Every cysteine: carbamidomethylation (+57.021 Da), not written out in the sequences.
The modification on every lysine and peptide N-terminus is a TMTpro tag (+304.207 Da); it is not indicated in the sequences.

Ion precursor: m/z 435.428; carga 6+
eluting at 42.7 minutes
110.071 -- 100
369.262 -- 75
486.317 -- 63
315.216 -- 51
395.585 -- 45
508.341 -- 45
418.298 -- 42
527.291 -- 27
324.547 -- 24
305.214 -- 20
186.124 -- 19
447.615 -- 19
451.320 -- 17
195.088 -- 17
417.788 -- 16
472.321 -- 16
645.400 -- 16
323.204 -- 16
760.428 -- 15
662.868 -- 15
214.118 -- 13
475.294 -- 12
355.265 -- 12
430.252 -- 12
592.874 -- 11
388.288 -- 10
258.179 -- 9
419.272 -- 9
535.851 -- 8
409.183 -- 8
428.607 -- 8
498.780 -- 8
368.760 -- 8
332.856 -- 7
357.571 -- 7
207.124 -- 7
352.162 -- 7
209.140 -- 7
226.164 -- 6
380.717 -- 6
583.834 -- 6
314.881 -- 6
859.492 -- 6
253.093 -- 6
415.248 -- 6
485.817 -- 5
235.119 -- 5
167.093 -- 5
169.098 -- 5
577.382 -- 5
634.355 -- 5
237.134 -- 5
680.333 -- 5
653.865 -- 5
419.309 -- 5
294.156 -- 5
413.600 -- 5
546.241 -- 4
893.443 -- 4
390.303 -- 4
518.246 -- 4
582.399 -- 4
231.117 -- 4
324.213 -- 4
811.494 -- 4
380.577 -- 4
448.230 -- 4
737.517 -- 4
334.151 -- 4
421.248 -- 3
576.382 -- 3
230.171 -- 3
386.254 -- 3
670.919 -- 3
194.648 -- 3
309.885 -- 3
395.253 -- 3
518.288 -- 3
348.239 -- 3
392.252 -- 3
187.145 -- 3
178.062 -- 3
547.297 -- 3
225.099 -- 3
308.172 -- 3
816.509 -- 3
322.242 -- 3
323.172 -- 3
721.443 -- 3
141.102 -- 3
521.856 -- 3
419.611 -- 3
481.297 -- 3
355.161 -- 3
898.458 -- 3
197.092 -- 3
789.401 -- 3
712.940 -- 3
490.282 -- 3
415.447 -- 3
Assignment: KPHVNVGTIGHVDHGK
Est. probability: 0.99
Molecular formula: C98[13C]21H194N28[15N]6O30
Intensity explained: 70%
Backbone bonds with an ion: 15 of 15
From protein: Elongation factor Tu, mitochondrial (TUFM, P49411)
Location: 58-73
Protein's organism: Homo sapiens
Observed mass: 2606.524 Da
Specificity: one end was not made by the enzyme
Stretches of unproven order: none
Ion assignments: immonium H = 110.071 | int(GH-28) = 167.093 | int(VN-28) = 186.124 | int(GH) = 195.088 | int(PH-28) = 207.124 | int(HV-28) = 209.140 | int(VN) = 214.118 | int(DH-28) = 225.099 | y1(2+) = 226.164 | int(PH) = 235.119 | int(HV) = 237.134 | int(DH) = 253.093 | int(GHV) = 294.156 | cleaved tag = 305.214 | int(IGH) = 308.172 | y3(2+) = 323.204 | b3(3+) = 324.547 | y6(3+) = 332.856 | int(HVD) = 352.162 | b4(3+) = 357.571 | b1(2+) = 369.262 | y4(2+) = 380.717 | b5(3+) = 395.585 | int(GHVD) = 409.183 | b2(2+) = 417.788 | y5-18(2+) = 421.248 | b6(3+) = 428.607 | y5(2+) = 430.252 | b7(3+) = 447.615 | int(PHVN) = 448.230 | y1 = 451.320 | b8(3+) = 481.297 | b3(2+) = 486.317 | y6(2+) = 498.780 | y2 = 508.341 | y7-18(2+) = 518.288 | y7(2+) = 527.291 | b4(2+) = 535.851 | int(PHVNV) = 547.297 | y8(2+) = 583.834 | b5(2+) = 592.874 | y9(2+) = 634.355 | y3 = 645.400 | y10-18(2+) = 653.865 | y10(2+) = 662.868 | b7(2+) = 670.919 | b8(2+) = 721.443 | b1 = 737.517 | y4 = 760.428 | y5 = 859.492

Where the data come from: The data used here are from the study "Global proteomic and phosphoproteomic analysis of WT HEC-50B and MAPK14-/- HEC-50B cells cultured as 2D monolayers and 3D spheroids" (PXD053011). Sample species: Homo sapiens. The sample: strain: HEC-50B; material: cells; time: 12 days culture; extract: phosphopeptides (Fe-NTA enrichment); mixed conditions: wild type and MAPK14 knockout, 2D monolayer and 3D spheroid; fraction: 2. The proteins were cleaved with trypsin. Spectra were acquired by HCD fragmentation; the instrument was Orbitrap Exploris 480.